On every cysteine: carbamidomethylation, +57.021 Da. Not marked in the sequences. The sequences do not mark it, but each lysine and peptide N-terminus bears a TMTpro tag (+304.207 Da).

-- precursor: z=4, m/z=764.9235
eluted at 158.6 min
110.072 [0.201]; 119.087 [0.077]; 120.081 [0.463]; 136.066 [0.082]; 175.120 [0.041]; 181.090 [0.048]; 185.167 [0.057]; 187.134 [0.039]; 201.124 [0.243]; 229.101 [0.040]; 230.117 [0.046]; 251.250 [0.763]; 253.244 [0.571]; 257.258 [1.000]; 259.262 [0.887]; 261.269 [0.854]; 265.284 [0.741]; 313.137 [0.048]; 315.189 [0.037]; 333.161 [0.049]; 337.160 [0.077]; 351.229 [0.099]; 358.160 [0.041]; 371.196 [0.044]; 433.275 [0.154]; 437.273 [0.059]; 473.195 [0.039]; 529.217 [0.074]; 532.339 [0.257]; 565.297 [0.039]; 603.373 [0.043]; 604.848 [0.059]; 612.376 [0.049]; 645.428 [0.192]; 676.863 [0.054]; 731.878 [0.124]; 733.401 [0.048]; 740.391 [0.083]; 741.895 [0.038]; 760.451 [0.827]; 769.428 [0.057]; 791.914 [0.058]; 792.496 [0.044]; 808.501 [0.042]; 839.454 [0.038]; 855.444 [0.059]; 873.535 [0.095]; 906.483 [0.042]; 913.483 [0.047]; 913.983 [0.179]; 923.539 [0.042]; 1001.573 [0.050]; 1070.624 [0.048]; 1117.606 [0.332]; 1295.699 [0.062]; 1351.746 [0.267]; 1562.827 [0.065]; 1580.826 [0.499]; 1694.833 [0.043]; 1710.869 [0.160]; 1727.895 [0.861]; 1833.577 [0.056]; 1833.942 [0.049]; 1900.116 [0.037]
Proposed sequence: QVLDLEDLVFTQGSHFMANKR
Estimated confidence: 90%
PTMs: only the fixed ones
Precursor mass error: +7.8 ppm
Share of listed intensity explained: 40%
Bonds covered: 14 of 20
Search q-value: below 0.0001
Stretches of unproven order: E6-D7, Q12-H15, A18-K20
Fragment assignments: 1727.895 -> y12, 760.451 -> b4, 1580.826 -> y11, 120.081 -> immonium F, 1117.606 -> b7, 532.339 -> b2, 110.072 -> immonium H, 645.428 -> b3, 913.983 -> y13^2, 1710.869 -> y12-NH3, 433.275 -> b1, 731.878 -> y10-NH3^2, 873.535 -> b5, 740.391 -> y10^2, 1562.827 -> y11-H2O, 855.444 -> y12-H2O^2, 1070.624 -> y6, 792.496 -> y4, 923.539 -> y5, 358.160 -> int. DLE, 175.120 -> y1

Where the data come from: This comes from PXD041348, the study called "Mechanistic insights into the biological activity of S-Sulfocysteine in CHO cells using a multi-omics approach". This one is from Cricetulus griseus. Proteolysis: trypsin. These spectra were measured on timsTOF Pro.